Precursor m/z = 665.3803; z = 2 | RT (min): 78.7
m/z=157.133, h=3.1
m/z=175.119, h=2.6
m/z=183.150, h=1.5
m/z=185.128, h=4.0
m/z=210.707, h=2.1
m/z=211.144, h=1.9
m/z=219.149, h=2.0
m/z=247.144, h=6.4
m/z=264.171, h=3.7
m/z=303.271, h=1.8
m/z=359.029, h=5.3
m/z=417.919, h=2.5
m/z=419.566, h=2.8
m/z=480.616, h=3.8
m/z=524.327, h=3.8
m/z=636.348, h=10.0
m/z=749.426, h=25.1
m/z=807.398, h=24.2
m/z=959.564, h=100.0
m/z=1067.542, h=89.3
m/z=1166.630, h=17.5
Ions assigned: {"y1 +R": 175.119, "y5": 636.348, "y6 +L": 749.426, "y8 +PI": 959.564, "b2 +AL": 185.128, "a2": 157.133, "int(PI-CO)": 183.150, "int(PI)": 211.144}
Suggested sequence: ALADPILNFSLR (high)
PTMs: none | Calculated monoisotopic mass: 1328.7452 Da | Error: +0.6 ppm | From protein: Uncharacterized protein (CHLRE_06g260250v5, A8HXK4)

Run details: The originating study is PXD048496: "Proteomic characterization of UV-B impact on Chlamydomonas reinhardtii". The biological material was derived from Chlamydomonas reinhardtii. Sample details: material: cells, membrane-enriched pellet; treatment: control (UV-B blocked); time: 16 h; medium: High Salt Medium. Enzymatic digestion was performed using trypsin. The mass spectrometer was Q Exactive HF.